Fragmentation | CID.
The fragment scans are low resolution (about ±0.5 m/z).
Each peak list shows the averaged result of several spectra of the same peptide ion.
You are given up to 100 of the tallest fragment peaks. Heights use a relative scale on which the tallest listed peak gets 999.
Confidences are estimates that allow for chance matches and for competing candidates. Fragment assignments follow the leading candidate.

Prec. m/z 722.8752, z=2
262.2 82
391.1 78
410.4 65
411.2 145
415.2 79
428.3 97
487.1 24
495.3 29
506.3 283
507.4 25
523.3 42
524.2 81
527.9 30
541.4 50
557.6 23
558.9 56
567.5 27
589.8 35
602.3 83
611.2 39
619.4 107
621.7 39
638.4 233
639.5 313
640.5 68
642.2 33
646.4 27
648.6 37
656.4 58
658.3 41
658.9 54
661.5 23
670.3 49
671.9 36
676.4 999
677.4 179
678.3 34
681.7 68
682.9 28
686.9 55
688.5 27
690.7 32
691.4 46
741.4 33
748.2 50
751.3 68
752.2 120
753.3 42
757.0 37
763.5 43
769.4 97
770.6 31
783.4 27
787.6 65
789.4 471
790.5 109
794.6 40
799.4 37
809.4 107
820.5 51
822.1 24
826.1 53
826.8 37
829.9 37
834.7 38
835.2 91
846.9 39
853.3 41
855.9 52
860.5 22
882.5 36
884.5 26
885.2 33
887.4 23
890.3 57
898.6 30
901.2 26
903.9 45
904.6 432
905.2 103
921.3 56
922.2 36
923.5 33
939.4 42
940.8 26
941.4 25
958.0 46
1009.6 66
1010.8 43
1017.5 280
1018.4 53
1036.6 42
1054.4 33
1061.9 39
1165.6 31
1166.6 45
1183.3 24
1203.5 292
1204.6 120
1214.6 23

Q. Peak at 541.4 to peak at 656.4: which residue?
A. Observed difference: 115.0. Matching residue: aspartate (D). Residue mass: 115.0.

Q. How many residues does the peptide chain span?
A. The peptide has 12 residues.

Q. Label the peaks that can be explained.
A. 262.2 is y2 +SR; 391.1 is y3 +E; 506.3 is y4 +D; 619.4 is y5 +I; 676.4 is y6 +G; 789.4 is y7 +I; 904.6 is y8 +D; 1017.5 is y9 +L; 1203.5 is y10 +W; 428.3 is b3 +QLW; 541.4 is b4 +L; 656.4 is b5 +D; 769.4 is b6 +I; 410.4 is b3-H2O; 411.2 is b3-NH3; 523.3 is b4-H2O; 524.2 is b4-NH3; 638.4 is b5-H2O; 639.5 is b5-NH3; 809.4 is b7-NH3; 1036.6 is b9-H2O; 1165.6 is b10-H2O; 1166.6 is b10-NH3; 602.3 is y5-NH3 or y10++; 507.4 is y4 isotope; 640.5 is b5-NH3 isotope; 677.4 is y6 isotope; 770.6 is b6 isotope; 790.5 is y7 isotope; 1018.4 is y9 isotope; 1204.6 is y10 isotope

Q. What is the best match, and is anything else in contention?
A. QLWLDIGIDESR (0.99)

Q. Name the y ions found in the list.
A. y2, y3, y4, y5, y6, y7, y8, y9 and y10.

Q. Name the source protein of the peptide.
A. Alanine--tRNA ligase (ala1, O13914), residues 159 to 170.

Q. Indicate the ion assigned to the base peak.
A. m/z 676.4 is identified as y6, representing the last 6 residues (GIDESR), charge 1+.

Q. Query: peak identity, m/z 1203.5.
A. m/z 1203.5 is y10: the last 10 residues (WLDIGIDESR), charge 1+.